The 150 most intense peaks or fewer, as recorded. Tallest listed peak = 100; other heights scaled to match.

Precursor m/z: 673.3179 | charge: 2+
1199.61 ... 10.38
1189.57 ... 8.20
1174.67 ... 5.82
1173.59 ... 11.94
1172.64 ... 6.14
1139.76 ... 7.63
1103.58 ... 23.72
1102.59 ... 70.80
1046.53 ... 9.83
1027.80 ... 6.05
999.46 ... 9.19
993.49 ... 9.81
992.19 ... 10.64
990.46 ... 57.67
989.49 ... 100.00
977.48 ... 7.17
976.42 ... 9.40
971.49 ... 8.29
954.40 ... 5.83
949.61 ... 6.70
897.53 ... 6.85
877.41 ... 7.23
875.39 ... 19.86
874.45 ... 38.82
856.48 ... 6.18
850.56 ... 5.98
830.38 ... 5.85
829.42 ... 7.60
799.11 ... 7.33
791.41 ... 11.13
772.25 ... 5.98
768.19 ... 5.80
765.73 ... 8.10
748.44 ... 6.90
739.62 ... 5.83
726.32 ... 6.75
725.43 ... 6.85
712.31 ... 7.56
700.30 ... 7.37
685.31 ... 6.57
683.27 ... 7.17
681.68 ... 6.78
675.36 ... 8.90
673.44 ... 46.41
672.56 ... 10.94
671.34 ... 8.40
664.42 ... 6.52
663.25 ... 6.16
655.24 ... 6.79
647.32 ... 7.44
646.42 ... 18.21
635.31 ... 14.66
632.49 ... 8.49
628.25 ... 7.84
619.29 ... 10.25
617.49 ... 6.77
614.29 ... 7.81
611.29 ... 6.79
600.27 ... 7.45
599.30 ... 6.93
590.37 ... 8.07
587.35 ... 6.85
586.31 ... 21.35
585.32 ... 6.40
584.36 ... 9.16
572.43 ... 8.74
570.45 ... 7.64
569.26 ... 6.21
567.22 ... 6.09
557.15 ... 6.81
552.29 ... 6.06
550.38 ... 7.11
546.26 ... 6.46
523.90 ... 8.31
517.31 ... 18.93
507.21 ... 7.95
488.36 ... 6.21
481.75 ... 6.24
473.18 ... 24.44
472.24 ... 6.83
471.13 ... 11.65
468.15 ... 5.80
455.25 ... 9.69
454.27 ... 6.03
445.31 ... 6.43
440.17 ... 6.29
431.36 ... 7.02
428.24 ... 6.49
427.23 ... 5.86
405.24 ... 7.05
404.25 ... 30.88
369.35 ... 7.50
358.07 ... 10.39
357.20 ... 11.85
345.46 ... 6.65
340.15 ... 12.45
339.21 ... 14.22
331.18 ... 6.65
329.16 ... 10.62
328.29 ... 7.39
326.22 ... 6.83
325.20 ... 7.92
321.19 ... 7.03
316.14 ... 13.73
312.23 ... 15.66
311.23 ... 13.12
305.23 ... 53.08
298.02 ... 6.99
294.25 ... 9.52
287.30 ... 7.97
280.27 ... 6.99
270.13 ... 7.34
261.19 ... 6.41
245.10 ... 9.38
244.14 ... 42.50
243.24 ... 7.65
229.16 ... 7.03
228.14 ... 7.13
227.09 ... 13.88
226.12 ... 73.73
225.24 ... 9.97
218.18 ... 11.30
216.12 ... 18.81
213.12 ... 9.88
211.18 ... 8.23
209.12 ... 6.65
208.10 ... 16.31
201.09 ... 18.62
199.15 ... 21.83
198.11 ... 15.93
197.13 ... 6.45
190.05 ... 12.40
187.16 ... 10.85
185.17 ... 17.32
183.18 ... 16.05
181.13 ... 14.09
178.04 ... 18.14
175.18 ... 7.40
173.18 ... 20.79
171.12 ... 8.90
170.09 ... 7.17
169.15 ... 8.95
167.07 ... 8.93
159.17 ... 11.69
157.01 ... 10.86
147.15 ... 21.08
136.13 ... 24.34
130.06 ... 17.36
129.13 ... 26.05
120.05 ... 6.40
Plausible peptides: {"[+42.0106]-NSLDC[+125.0477]EIVSAK": "moderate"}
Precursor neutral mass: 1344.621 Da
Marked peaks:
147.15: y1+
218.18: y2+
305.23: y3+
404.25: y4+
517.31: y5+
646.42: y6+
874.45: y7+
989.49: y8+
1102.59: y9+
1189.57: y10+
157.01: b1+
244.14: b2+
357.20: b3+
472.24: b4+
700.30: b5+
829.42: b6+
1199.61: b10+
287.30: y3-H2O+
856.48: y7-H2O+
971.49: y8-H2O+
226.12: b2-H2O+
339.21: b3-H2O+
454.27: b4-H2O+
455.25: b4-NH3+
683.27: b5-NH3+
216.12: a2+
329.16: a3+
129.13: a1+ or y1-H2O+
405.24: y4+ iso1
647.32: y6+ iso1
875.39: y7+ iso1
990.46: y8+ iso1
1103.58: y9+ iso1

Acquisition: The study covers Homo sapiens and Mus musculus. Sample details: extract: in-gel tryptic digest. Digestion protease: trypsin. Instrument and fragmentation method: Orbitrap Fusion Lumos, HCD. Fragments were measured at unit resolution, so match them within 0.5 m/z.